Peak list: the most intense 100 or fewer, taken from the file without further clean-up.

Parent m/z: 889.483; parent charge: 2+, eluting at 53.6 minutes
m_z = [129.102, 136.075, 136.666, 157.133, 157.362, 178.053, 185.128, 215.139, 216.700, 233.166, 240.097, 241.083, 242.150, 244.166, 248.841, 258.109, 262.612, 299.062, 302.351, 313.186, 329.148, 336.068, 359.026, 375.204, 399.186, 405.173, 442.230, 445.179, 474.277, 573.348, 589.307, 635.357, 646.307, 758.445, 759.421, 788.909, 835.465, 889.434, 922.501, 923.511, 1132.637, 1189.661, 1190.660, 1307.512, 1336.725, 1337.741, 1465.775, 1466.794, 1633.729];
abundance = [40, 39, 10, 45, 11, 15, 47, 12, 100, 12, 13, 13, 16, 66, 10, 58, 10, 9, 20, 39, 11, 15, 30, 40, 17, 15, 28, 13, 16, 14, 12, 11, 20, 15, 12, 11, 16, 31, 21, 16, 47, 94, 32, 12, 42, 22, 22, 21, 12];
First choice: ALQEFGPISYVVVMPK
Conf.: 99%
PTMs: none
Calculated monoisotopic mass: 1776.9484 Da
Intensity explained: 64%
From protein: Heterogeneous nuclear ribonucleoprotein L (HNRNPL, P14866)
Organism: Homo sapiens
Precursor neutral mass: 1776.951 Da
Termini: one end was not made by the enzyme
Order taken from the database: A1-L2, P7-I8, Y10-V11, P15-K16
Identified fragments:
1189.661 y11
244.166 y2
258.109 internal QE
185.128 b2
1132.637 y10
157.133 a2
1336.725 y12
375.204 y3
129.102 y1-H2O
136.075 immonium Y
313.186 b3
1190.660 y11 isotope
442.230 b4
1465.775 y13
922.501 y8
646.307 b6
835.465 y7
242.150 internal LQ
923.511 y8 isotope
474.277 y4
405.173 internal QEF
573.348 y5
240.097 internal QE-H2O
589.307 b5
788.909 y14-NH3++

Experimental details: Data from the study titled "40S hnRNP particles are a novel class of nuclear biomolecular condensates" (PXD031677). Source organism: Homo sapiens. Proteolytic enzyme: trypsin.